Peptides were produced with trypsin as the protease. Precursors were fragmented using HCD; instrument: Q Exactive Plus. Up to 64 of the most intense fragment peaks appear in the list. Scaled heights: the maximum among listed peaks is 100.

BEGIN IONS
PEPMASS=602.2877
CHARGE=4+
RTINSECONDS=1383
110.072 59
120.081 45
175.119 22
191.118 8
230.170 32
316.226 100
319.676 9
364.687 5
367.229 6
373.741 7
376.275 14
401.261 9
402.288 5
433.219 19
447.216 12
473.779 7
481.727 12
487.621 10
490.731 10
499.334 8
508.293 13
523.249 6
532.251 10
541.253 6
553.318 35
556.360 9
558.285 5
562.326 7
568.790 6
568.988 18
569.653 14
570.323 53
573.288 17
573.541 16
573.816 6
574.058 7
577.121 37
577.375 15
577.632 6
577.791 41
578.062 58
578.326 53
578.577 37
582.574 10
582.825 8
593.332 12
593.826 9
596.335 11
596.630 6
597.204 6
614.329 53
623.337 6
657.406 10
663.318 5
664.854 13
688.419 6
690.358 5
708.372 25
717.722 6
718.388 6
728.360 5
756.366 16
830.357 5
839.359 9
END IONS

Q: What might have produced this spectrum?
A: [TMT6plex]-HTQC[Carbamidomethyl]HSTPDS[Phospho]AEDVRK[TMT6plex]
Confidence in the match: 90%
Competing matches: [TMT6plex]-HTQC[Carbamidomethyl]HST[Phospho]PDSAEDVRK[TMT6plex] (5%)
These differ only in where the modification sits.

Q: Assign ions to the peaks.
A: 376.275 [y1], 316.226 [y3^2+], 373.741 [y4^2+], 473.779 [y6^2+], 663.318 [y9^2+], 367.229 [b1], 596.335 [b3], 756.366 [b4], 447.216 [b5^2+], 490.731 [b6^2+], 541.253 [b7^2+], 508.293 [y7-H3PO4^2+], 614.329 [y9-H3PO4^2+], 664.854 [y10-H3PO4^2+], 708.372 [y11-H3PO4^2+], 578.326 [b3-H2O], 481.727 [b6-H2O^2+], 532.251 [b7-H2O^2+], 839.359 [b13-H3PO4^2+], 577.791 [precursor-H3PO4^4+], 110.072 [immonium H], 230.170 [whole tag]

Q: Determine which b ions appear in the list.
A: b1, b3, b4, b5, b6 and b7.